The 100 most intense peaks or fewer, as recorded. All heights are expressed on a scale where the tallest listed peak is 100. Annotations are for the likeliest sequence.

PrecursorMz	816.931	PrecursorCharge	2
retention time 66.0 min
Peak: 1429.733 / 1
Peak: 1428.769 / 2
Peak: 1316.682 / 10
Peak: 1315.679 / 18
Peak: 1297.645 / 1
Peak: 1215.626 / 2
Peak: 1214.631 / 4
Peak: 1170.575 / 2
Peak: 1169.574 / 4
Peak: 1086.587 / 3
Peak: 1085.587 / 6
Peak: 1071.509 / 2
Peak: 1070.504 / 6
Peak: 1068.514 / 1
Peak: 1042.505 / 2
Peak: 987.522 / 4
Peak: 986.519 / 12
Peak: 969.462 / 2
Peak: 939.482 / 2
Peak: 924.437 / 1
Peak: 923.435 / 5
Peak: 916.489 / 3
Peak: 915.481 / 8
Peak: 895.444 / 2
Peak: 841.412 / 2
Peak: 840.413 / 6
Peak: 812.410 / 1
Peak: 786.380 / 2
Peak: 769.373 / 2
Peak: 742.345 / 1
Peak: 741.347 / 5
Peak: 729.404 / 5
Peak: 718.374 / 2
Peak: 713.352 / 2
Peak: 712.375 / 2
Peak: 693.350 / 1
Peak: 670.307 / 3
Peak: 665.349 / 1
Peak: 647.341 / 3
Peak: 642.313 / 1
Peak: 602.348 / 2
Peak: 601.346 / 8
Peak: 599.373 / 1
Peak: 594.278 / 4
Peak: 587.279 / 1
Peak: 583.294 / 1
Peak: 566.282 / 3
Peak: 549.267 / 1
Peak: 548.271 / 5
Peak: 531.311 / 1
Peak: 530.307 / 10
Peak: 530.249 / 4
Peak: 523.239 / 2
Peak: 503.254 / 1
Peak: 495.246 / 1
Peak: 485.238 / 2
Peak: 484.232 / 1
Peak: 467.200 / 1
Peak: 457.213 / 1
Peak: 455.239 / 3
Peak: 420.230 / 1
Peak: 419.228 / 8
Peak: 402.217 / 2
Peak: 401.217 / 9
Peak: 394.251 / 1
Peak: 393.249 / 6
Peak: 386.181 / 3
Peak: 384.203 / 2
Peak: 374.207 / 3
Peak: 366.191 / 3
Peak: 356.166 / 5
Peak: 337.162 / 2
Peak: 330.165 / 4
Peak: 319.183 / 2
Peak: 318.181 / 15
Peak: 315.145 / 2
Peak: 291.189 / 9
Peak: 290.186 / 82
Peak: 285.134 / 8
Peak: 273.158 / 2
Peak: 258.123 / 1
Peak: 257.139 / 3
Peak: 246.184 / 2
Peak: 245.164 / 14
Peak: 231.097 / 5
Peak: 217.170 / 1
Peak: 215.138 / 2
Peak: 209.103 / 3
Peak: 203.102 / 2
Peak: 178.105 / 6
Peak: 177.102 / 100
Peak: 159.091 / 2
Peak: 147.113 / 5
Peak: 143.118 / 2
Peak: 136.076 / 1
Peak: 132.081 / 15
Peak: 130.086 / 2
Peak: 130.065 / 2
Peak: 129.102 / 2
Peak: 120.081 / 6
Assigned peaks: y1+ at 147.11; y2+ at 246.18; y3+ at 393.25; y4+ at 530.31; y5+ at 601.35; y6+ at 729.40; y7+ at 915.48; y8+ at 986.52; y9+ at 1085.59; y10+ at 1214.63; y11+ at 1315.68; y12+ at 1428.77; b2+ at 318.18; b3+ at 419.23; b4+ at 548.27; b5+ at 647.34; b6+ at 718.37; y1-H2O+ at 129.10; y1-NH3+ at 130.09; y6-NH3+ at 712.38; b3-H2O+ at 401.22; a1+ at 177.10; a2+ at 290.19; TE-CO internal at 203.10; AH internal at 209.10; IT internal at 215.14; TE internal at 231.10; HF-CO internal at 257.14; AW internal at 258.12; HF internal at 285.13; WQ internal at 315.15; TEV internal at 330.17; QAH internal at 337.16; HFV internal at 384.20; AWQ internal at 386.18; AHFV internal at 455.24; QAHF internal at 484.23; WQAH internal at 523.24; Imm-F at 120.08; Imm-W at 159.09; a1+ isotope at 178.11; a2+ isotope at 291.19; b2+ isotope at 319.18; y3+ isotope at 394.25; b3-H2O+ isotope at 402.22; b3+ isotope at 420.23; y4+ isotope at 531.31; y5+ isotope at 602.35; y7+ isotope at 916.49; y8+ isotope at 987.52; y9+ isotope at 1086.59; y10+ isotope at 1215.63; y11+ isotope at 1316.68
Potential peptides:
1. [+57.0215]-FITEVAWQAHFVK (90%)
Mods: carbamidomethylation on the N-terminus
Elemental formula: C79H113N19O19
Matched intensity: 76%
Bonds covered: 12 of 12
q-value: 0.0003
Measured neutral mass: 1631.847 Da
Order taken from the database: none

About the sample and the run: The material is from Escherichia coli. Peptides were generated by digestion with trypsin. Spectra were recorded on Q Exactive using HCD fragmentation.